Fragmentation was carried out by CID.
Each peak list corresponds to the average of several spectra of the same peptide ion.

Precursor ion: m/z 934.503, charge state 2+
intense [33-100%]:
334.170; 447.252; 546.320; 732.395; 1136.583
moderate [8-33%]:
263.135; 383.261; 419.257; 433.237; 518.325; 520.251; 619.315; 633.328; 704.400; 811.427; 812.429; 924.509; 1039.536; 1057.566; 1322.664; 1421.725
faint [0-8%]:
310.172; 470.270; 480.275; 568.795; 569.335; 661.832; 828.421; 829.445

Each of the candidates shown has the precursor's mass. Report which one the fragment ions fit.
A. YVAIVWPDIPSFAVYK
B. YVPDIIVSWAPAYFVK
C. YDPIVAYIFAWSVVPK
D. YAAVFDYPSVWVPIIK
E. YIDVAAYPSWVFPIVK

(A)

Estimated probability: 0.99
Peak identities:
* 263.14 = b2
* 310.17 = y2
* 334.17 = b3
* 383.26 = int(VAIV)
* 419.26 = a4
* 447.25 = b4
* 470.27 = int(AIVW)
* 480.28 = y4
* 518.33 = a5
* 546.32 = b5
* 568.80 = y10(2+)
* 661.83 = y11(2+)
* 704.40 = a6
* 732.40 = b6
* 811.43 = y7
* 829.45 = b7
* 924.51 = y8
* 1039.54 = y9
* 1057.57 = b9
* 1136.58 = y10
* 1322.66 = y11
* 1421.73 = y12